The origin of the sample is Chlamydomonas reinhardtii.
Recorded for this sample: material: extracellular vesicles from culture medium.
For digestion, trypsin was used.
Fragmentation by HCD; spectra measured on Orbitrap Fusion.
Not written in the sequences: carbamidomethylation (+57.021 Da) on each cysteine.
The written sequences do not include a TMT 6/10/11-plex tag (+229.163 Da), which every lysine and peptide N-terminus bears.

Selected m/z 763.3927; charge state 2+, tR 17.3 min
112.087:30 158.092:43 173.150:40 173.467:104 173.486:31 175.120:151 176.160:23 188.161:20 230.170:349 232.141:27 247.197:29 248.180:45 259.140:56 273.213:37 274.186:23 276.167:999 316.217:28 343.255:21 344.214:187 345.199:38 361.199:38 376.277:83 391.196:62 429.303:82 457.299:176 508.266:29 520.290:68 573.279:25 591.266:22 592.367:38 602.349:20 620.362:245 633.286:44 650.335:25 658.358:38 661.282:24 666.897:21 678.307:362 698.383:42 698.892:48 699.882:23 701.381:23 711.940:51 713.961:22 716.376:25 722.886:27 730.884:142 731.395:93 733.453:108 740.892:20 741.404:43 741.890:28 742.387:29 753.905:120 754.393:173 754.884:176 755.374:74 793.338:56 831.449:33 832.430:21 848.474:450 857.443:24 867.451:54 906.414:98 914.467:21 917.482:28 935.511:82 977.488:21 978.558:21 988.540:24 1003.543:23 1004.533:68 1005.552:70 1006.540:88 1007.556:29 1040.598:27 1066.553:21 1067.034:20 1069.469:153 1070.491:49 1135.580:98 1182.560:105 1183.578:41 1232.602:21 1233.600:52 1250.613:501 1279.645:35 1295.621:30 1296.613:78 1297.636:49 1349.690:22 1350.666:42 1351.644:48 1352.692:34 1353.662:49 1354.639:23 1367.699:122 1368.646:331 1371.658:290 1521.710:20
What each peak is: 112.087 = imm R-NH3, 158.092 = y1-NH3, 175.120 = y1, 230.170 = tag ion, 259.140 = y2-NH3, 276.167 = y2, 316.217 = a1, 344.214 = b1, 391.196 = y3, 429.303 = a2, 457.299 = b2, 591.266 = y5, 592.367 = a3, 602.349 = b3-H2O, 620.362 = b3, 661.282 = y6-NH3, 678.307 = y6, 733.453 = b4, 754.393 = parent-H2O 2+, 754.884 = parent-NH3 2+, 793.338 = y7, 831.449 = b5-NH3, 848.474 = b5, 906.414 = y8, 917.482 = b6-H2O, 935.511 = b6, 988.540 = b7-H2O, 1006.540 = b7, 1069.469 = y9, 1135.580 = b8, 1182.560 = y10, 1232.602 = b9-H2O, 1233.600 = b9-NH3, 1250.613 = b9, 1351.644 = b10
Putative IDs: {"NLYLDSAEDTR": 0.99}
Mods: only the fixed ones | Bonds covered: 10 of 10 | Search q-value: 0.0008 | Source protein: Aldehyde dehydrogenase domain-containing protein (CHLRE_12g501050v5, A0A2K3D385) | Neutral mass: 1524.771 Da | Residues the ladder does not order: none